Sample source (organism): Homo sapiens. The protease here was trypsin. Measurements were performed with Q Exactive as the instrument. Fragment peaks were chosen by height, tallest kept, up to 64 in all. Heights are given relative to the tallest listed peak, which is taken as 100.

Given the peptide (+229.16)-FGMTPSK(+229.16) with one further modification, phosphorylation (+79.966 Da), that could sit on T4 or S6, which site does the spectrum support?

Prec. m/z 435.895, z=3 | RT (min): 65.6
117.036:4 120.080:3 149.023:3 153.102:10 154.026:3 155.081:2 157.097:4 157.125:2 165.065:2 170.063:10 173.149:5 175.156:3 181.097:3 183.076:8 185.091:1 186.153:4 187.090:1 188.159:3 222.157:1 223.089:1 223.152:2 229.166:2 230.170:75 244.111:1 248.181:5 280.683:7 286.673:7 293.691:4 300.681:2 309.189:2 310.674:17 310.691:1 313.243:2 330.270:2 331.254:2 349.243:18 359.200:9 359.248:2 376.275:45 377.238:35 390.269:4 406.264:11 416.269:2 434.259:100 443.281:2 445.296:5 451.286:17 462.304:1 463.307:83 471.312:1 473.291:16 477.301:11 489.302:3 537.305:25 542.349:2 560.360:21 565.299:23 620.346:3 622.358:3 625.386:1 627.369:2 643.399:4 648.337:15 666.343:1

The peptide is (+229.16)-FGMT(+79.97)PSK(+229.16), with the modification on T4. The signal assigned to y3++ at 280.683, y2 at 463.307 and y3 at 560.360 is compatible with T4 and not with S6.

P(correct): 99%
Peak identities:
imm(F): 120.080
int. PS-CO: 157.097
int. PS: 185.091
y2-H2O++: 223.152
cleaved tag: 230.170
y3++: 280.683
a1: 349.243
y1-NH3: 359.248
y1: 376.275
b1: 377.238
a2: 406.264
b2: 434.259
y2-H2O: 445.296
y2: 463.307
a3: 537.305
y3-H2O: 542.349
y3: 560.360
b3: 565.299
y4-H3PO4: 643.399
b4-H3PO4: 648.337